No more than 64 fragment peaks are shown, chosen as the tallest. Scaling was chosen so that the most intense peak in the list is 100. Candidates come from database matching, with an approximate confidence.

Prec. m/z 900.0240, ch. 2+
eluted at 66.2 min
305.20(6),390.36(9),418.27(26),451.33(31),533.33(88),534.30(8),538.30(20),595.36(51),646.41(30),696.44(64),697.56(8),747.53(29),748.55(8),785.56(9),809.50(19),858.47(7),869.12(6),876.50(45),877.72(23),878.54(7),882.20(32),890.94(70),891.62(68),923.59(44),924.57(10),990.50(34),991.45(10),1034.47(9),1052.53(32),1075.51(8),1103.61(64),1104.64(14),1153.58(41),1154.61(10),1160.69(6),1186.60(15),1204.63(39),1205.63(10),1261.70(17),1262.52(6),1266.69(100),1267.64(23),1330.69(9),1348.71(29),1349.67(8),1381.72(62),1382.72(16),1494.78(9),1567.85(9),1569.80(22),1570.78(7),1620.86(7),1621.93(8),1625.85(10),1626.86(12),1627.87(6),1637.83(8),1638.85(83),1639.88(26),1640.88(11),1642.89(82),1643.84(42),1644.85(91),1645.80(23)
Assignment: (tmtpro)-LDLTENLTGSK(tmtpro)
Reliability: 99%
PTMs: a TMTpro tag on the N-terminus and a TMTpro tag on K11 | Molecular formula: C66[13C]14H137N15[15N]4O26 | Theoretical neutral mass: 1798.0333 Da | Precursor error: +0.1 ppm | Species: Homo sapiens | Neutral mass: 1798.033 Da | Stretches of unproven order: none
Peaks accounted for:
mz,ion
390.36,a1
418.27,b1
451.33,y1
533.33,b2
534.30,b2 13C
538.30,y2
595.36,y3
646.41,b3
696.44,y4
697.56,y4 13C
747.53,b4
748.55,b4 13C
809.50,y5
858.47,b5-H2O
876.50,b5
890.94,p-H2O++
923.59,y6
924.57,y6 13C
990.50,b6
991.45,b6 13C
1034.47,y7-H2O
1052.53,y7
1103.61,b7
1104.64,b7 13C
1153.58,y8
1154.61,y8 13C
1186.60,b8-H2O
1204.63,b8
1205.63,b8 13C
1261.70,b9
1262.52,b9 13C
1266.69,y9
1267.64,y9 13C
1330.69,b10-H2O
1348.71,b10
1349.67,b10 13C
1381.72,y10
1382.72,y10 13C

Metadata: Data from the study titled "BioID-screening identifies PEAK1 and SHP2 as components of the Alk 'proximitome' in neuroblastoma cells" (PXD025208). Sampled organism(s): Homo sapiens. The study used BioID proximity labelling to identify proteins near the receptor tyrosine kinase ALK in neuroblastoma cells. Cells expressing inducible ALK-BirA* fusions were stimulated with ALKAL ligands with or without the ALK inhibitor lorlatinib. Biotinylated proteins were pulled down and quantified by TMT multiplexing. Protease: trypsin. The instrument was Orbitrap Fusion Lumos, and the fragmentation method was CID. The fragment scans are low resolution (about ±0.5 m/z).